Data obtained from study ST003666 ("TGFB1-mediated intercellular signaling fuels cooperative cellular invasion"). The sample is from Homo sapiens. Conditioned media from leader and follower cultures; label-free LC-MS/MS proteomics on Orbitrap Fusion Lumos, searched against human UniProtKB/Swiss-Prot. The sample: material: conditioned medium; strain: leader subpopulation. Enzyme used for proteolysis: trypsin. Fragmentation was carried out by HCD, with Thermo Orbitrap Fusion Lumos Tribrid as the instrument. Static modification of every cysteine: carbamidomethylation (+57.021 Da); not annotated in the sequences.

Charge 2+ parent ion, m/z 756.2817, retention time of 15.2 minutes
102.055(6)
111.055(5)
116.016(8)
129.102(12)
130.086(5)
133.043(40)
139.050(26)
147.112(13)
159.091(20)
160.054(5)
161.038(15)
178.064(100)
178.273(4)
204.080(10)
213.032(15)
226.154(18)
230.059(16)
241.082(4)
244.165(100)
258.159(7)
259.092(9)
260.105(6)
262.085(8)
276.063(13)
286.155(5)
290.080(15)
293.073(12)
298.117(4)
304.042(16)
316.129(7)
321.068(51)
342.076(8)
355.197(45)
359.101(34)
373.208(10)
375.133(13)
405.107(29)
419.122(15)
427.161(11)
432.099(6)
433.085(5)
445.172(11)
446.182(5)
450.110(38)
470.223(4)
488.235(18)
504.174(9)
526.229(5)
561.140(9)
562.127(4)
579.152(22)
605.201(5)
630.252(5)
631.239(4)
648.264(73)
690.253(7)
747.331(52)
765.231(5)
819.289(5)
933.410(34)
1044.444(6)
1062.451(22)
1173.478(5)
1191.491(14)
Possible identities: {"CCEEWVCDEPK": 0.99}
Explained intensity: 74%
Bond coverage: 9 of 10
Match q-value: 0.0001
Taxon: Homo sapiens
Fragment annotation:
immonium E	102.06
y1-H2O	129.10
y1-NH3	130.09
a1	133.04
y1	147.11
immonium W	159.09
y2-H2O	226.15
internal EE-H2O	241.08
y2	244.17
internal WV-CO	258.16
internal EE	259.09
internal VC	260.11
internal CE-CO	262.09
internal CD	276.06
internal WV	286.16
internal CE	290.08
a2	293.07
internal EW-H2O	298.12
internal EW	316.13
b2	321.07
y3-H2O	355.20
y3	373.21
internal VCD	375.13
internal CDE	405.11
internal CEE	419.12
internal EEW-H2O	427.16
b3-H2O	432.10
internal EEW	445.17
internal WVC	446.18
b3	450.11
y4-H2O	470.22
y4	488.24
internal VCDE	504.17
b4-H2O	561.14
b4	579.15
internal CEEW	605.20
y5-H2O	630.25
y5-NH3	631.24
y5	648.26
y6	747.33
b5	765.23
y7	933.41
y8-H2O	1044.44
y8	1062.45
y9-H2O	1173.48
y9	1191.49